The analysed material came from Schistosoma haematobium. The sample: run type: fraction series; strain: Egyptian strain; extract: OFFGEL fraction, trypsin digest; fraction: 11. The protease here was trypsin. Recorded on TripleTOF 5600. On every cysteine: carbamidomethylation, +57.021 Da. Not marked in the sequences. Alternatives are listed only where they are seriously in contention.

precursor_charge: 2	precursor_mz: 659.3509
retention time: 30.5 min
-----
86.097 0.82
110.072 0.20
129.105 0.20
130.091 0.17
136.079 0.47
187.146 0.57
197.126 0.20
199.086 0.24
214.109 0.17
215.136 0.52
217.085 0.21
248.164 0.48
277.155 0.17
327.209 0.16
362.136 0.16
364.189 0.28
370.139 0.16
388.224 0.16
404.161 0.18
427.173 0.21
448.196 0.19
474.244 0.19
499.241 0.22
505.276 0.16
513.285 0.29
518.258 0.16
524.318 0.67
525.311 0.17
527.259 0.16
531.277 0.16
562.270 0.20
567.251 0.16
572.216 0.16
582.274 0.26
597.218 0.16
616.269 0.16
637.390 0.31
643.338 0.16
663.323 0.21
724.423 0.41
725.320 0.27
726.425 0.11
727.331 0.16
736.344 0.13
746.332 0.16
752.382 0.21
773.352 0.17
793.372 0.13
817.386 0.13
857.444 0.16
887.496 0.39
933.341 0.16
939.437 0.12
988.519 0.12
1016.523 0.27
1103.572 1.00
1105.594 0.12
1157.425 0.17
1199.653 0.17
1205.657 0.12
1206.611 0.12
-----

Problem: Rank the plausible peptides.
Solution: LTSEYSIYLTK [0.99]

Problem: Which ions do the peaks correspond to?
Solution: {"86.097": "immonium L/I", "187.146": "a2", "197.126": "b2-H2O", "215.136": "b2", "248.164": "y2", "364.189": "int(YSI)", "524.318": "y4", "637.390": "y5", "724.423": "y6", "887.496": "y7", "939.437": "b8-H2O", "1016.523": "y8", "1103.572": "y9"}

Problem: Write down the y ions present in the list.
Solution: y2, y4, y5, y6, y7, y8 and y9.

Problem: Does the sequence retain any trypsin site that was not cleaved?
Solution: No.